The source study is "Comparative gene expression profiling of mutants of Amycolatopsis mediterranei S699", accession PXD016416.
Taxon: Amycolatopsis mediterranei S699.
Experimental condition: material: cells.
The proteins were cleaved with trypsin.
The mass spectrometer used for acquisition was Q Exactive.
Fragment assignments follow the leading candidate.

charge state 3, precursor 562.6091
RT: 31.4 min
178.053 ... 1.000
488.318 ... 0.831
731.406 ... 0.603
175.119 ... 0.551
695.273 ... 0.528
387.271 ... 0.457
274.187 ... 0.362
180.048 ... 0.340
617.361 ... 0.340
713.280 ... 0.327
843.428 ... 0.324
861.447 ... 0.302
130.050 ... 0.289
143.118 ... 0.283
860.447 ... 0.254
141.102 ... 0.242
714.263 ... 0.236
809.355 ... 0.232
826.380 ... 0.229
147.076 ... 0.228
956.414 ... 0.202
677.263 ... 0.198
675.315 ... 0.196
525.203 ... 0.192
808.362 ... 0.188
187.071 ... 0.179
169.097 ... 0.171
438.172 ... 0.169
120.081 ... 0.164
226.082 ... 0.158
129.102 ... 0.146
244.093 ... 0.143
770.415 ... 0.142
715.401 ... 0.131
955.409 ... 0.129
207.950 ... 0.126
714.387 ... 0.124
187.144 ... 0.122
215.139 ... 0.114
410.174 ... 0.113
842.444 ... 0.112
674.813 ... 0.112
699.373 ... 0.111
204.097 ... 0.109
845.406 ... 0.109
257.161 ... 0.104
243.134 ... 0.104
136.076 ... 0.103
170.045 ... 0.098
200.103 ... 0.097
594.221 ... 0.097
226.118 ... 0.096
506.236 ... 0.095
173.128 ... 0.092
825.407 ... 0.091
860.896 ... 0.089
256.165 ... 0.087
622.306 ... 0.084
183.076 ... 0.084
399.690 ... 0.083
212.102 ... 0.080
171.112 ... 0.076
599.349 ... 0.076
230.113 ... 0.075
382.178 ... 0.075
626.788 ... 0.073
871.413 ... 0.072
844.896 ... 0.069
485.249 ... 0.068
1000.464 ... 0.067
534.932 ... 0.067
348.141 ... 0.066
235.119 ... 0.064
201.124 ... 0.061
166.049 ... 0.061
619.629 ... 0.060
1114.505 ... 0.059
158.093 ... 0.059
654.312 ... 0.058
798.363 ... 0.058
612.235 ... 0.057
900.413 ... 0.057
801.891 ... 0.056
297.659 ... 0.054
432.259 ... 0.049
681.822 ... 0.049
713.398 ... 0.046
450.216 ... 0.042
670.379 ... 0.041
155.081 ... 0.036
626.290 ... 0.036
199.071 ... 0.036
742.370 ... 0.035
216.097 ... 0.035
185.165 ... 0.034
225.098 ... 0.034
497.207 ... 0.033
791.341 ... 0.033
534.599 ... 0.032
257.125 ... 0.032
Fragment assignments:
175.12	y1 +R
274.19	y2 +V
387.27	y3 +I
488.32	y4 +T
617.36	y5 +E
731.41	y6 +N
860.45	y7 +E
438.17	b4
525.20	b5 +S
612.24	b6 +S
713.28	b7 +T
955.41	b9 +LE
158.09	y1-NH3
257.16	y2-NH3
599.35	y5-H2O
713.40	y6-H2O
594.22	b6-H2O
695.27	b7-H2O
348.14	b7-H2O++
808.36	b8-H2O
410.17	a4
497.21	a5
187.14	int. TL-CO
215.14	int. TL
216.10	int. EN-CO
225.10	int. HS
226.08	int. EN-H2O
243.13	int. LE
244.09	int. EN
Best candidate: DGQHSSTLENETIVR, probability 99%
Chemical formula: C68H112N22O28
Error: +2.3 ppm
Share of listed intensity explained: 41%
Bond coverage: 11 of 14
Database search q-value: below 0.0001
Source protein: Aldo/keto reductase (RAM_29470, A0A9R0UB07)
Location: 198-212
Neutral mass: 1684.805 Da
Likely co-fragmented peptide: AQGATVLEEPHDVSDEHGTVR [z=4] - b2 200.10, b3 257.13, y4 432.26, y8 900.41, y10 1114.51